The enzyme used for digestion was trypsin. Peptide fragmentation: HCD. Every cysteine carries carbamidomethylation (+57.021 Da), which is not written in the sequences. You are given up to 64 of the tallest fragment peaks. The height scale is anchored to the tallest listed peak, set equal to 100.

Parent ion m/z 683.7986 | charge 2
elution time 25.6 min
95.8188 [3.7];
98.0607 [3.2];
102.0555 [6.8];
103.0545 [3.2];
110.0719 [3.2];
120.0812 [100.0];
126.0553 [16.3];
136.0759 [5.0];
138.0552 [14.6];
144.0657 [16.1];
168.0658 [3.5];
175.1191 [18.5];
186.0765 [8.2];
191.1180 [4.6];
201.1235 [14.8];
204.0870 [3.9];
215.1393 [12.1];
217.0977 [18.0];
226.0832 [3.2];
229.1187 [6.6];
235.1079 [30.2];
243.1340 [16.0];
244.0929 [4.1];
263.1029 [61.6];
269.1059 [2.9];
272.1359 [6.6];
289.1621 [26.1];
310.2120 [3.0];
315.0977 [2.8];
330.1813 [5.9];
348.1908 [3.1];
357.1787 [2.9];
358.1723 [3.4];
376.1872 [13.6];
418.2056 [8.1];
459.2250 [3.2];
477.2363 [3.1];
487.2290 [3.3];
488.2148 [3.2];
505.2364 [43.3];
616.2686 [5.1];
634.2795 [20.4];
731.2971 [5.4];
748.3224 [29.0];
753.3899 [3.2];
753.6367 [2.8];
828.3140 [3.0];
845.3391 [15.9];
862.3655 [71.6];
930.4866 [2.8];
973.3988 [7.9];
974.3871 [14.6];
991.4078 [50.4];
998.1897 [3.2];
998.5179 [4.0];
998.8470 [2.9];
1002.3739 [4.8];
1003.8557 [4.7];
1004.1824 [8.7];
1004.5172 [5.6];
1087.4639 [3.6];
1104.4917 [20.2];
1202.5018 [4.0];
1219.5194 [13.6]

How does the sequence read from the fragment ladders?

Neutral mass 1365.583 Da (precursor m/z 683.7986, 2+).

For the y series, read from the C-terminus and start from water plus a proton (19.018):
y1 175.1191: +156.1013 = R
y2 289.1621: +114.0430 = N
y3 418.2056: +129.0435 = E
y5 634.2795: +216.0739 = a gap, perhaps D + T, or E + S
y6 748.3224: +114.0429 = N
y8 991.4078: +243.0854 = a gap, perhaps D + Q, or E + N, or G + W
y9 1104.4917: +113.0839 = L/I
y10 1219.5194: +115.0277 = D
Subtract the last y ion from the whole peptide (MH+): 147.07 = F

b ladder as read from the N-terminus, with a proton (1.007) as the base:
b2 263.1029: +262.0956 = a gap, perhaps D + F, or M + M
b3 376.1872: +113.0843 = L/I
b ion 862.3655: +486.1783 = a stretch of undetermined residues

Between the cleavages of b 862.3655 and y 634.2795, by the precursor mass: 129.05 = E
Between the cleavages of b 862.3655 and y 418.2056, by the precursor mass: 87.03 = S

From these steps alone: FDL{243.0854}NESENR. Leu and Ile weigh the same, so both are written L.

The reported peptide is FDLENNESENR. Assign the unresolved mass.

243.0854 Da is EN, whose residues add up to 243.086.
Its calculated mass is 1365.580 Da, and the precursor gives 1365.583.

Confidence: 99%
Annotation:
102.0555: E immonium
120.0812: F immonium
175.1191: y1
201.1235: int. DL-CO
215.1393: int. LE-CO
226.0832: int. EN-H2O
229.1187: int. DL
235.1079: a2
243.1340: int. LE
244.0929: int. EN
263.1029: b2
272.1359: y2-NH3
289.1621: y2
348.1908: a3
357.1787: int. LEN
358.1723: b3-H2O
376.1872: b3
418.2056: y3
487.2290: y4-H2O
488.2148: y4-NH3
616.2686: y5-H2O
634.2795: y5
731.2971: y6-NH3
748.3224: y6
845.3391: b7-NH3
862.3655: b7
973.3988: y8-H2O
974.3871: y8-NH3
991.4078: y8
1087.4639: y9-NH3
1104.4917: y9
1202.5018: y10-NH3
1219.5194: y10